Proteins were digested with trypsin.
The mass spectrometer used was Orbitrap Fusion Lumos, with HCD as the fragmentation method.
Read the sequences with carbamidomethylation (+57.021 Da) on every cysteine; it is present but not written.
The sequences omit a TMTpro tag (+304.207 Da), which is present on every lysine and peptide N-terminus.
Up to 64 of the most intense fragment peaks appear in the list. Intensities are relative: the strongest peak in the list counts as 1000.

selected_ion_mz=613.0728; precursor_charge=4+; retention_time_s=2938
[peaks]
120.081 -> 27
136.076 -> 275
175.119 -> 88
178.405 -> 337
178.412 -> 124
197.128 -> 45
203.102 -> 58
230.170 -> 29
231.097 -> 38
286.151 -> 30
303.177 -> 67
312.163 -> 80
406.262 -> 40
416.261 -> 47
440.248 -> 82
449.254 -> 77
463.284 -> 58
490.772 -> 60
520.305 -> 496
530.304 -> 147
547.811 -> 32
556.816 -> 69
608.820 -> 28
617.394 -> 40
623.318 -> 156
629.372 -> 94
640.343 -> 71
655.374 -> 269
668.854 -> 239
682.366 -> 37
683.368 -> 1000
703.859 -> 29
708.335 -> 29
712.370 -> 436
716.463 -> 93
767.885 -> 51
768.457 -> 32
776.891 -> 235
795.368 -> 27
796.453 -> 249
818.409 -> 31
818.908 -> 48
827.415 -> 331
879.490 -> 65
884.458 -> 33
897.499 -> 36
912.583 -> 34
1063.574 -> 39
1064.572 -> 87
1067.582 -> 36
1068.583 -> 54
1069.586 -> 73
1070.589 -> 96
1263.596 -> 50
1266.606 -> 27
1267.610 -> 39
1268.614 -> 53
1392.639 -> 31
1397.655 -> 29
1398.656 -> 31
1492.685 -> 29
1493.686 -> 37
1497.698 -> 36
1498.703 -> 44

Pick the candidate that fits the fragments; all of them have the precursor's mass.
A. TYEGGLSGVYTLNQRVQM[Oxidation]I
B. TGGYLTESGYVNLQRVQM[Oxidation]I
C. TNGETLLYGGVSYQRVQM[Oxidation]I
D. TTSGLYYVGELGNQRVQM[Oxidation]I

B, namely TGGYLTESGYVNLQRVQM[Oxidation]I.

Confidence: secure
Peaks accounted for: 640.343 y10²⁺ | 668.854 y11²⁺ | 712.370 y12²⁺ | 776.891 y13²⁺ | 827.415 y14²⁺ | 406.262 b1 | 463.284 b2 | 520.305 b3 | 683.368 b4 | 796.453 b5 | 897.499 b6 | 703.859 y12-NH3²⁺ | 767.885 y13-H2O²⁺ | 818.409 y14-H2O²⁺ | 818.908 y14-NH3²⁺ | 879.490 b6-H2O | 655.374 a4 | 768.457 a5 | 608.820 precursor-NH3⁴⁺ | 203.102 internal-TE-CO | 231.097 internal-TE | 136.076 Y immonium